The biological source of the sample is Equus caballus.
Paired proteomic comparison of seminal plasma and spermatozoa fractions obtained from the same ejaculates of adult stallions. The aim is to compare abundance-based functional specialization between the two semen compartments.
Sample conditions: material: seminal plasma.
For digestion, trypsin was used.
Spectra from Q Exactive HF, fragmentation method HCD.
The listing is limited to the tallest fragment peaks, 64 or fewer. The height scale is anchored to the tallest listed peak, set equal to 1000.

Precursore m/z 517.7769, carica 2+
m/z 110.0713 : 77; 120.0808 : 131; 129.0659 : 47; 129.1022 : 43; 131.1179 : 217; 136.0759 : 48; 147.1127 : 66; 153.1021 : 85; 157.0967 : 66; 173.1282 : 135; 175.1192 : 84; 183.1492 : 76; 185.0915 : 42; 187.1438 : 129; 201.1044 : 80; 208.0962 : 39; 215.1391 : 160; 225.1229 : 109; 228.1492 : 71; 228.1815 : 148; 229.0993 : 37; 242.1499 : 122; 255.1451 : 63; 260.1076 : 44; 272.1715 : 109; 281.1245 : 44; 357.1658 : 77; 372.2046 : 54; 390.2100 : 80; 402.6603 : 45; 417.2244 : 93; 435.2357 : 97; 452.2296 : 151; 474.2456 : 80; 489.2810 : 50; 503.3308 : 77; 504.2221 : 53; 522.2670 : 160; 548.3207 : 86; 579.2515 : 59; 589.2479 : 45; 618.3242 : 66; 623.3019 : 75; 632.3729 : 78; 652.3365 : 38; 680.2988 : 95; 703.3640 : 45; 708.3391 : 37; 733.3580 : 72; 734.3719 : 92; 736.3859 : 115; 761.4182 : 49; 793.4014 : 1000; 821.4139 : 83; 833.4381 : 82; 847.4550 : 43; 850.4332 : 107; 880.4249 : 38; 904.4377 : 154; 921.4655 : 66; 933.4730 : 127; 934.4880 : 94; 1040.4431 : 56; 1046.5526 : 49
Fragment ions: 793.4014: y7 | 904.4377: y8-17 | 242.1499: b2 | 736.3859: y6 | 225.1229: b2-17 | 272.1715: y2 | 435.2357: y3 | 417.2244: y3-18 | 548.3207: y4 | 175.1192: y1 | 921.4655: y8 | 255.1451: y2-17 | 136.0759: imm(Y)
Ranking:
* LQGGMLYPR: 0.99
PTMs: none; Mass error: +1.3 ppm; From protein: Beta-glucuronidase (GUSB, F7CWM6); Cleavage: one end was not made by the enzyme; Residues whose order the peaks leave open: G4-M5